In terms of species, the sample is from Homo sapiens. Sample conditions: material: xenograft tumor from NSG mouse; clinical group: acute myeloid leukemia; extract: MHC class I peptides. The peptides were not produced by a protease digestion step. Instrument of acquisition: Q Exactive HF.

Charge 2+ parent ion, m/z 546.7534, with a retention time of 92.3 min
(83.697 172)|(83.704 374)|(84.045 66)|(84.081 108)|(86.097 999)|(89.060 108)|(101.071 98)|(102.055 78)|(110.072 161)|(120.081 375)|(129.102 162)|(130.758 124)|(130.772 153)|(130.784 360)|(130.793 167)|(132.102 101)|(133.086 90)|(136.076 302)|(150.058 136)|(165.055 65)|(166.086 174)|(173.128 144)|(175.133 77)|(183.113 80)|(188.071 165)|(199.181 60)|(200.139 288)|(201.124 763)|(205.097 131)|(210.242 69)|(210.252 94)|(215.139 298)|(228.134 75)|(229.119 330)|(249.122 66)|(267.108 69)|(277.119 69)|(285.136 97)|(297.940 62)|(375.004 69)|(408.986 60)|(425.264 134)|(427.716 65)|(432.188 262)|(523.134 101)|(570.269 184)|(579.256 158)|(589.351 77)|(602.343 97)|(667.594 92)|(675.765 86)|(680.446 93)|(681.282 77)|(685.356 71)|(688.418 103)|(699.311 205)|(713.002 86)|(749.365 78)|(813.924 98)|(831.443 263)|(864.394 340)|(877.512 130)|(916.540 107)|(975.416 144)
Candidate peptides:
  VEDGLFHEF (secure)
PTMs: none; Calculated monoisotopic mass: 1091.4924 Da; Mass error: -0.1 ppm; Explained intensity: 38%; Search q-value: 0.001; Taxon: Homo sapiens; Neutral mass: 1091.492 Da; Residues whose order the peaks leave open: V1-E2, G4-L5, H7-E8
Fragment assignments: imm(L/I) (86.097); a2 (201.124); imm(F) (120.081); y7 (864.394); b2 (229.119); y3 (432.188); y1 (166.086); imm(H) (110.072); y4 (579.256); y8-H2O (975.416); imm(E) (102.055); y6 (749.365); y2-H2O (277.119); imm(E-H2O) (84.045)